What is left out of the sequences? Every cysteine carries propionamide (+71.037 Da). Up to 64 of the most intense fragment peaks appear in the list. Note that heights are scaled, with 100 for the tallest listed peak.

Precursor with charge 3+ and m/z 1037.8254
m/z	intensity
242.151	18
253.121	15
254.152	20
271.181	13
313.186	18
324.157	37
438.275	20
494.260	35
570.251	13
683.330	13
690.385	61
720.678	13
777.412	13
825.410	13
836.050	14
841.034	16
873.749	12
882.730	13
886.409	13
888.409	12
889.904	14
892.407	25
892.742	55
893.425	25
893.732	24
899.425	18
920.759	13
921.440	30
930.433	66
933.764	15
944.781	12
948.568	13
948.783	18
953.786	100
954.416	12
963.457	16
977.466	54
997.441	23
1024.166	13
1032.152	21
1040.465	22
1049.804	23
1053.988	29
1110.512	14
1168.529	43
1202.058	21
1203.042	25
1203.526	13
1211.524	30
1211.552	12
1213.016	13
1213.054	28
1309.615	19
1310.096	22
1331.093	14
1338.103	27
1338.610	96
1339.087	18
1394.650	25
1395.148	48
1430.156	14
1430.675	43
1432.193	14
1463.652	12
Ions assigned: 253.121 (y2 +AY), 324.157 (y3 +A), 494.260 (y5 +GL), 690.385 (y7 +PV), 777.412 (y8 +S), 1110.512 (b20^2), 1211.524 (b22^2 +DS), 1309.615 (b24^2 +PV), 1338.103 (b25^2 +G), 1394.650 (b26^2 +L), 1430.156 (b27^2 +A), 1203.042 (b22-NH3^2), 1032.152 (precursor-NH3^3), 242.151 (int GLA), 254.152 (int PVG), 313.186 (int GLAA), 438.275 (int PVGLA), 1395.148 (b26^2 iso1)
Peptide call: ESGYM(ox)HIQCTKPDTVGSALNDSPVGLAAY
Conf.: likely, 75%
Alternatives: something unlisted (long shot, 25%)
Measured neutral mass: 3110.454 Da

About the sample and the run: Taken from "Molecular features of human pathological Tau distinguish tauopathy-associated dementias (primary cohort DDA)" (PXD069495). The biological material was derived from Homo sapiens. Experimental condition: material: cerebral cortex; clinical group: chronic traumatic encephalopathy; extract: sarkosyl-insoluble fraction. Digest: trypsin. Instrument = timsTOF Pro.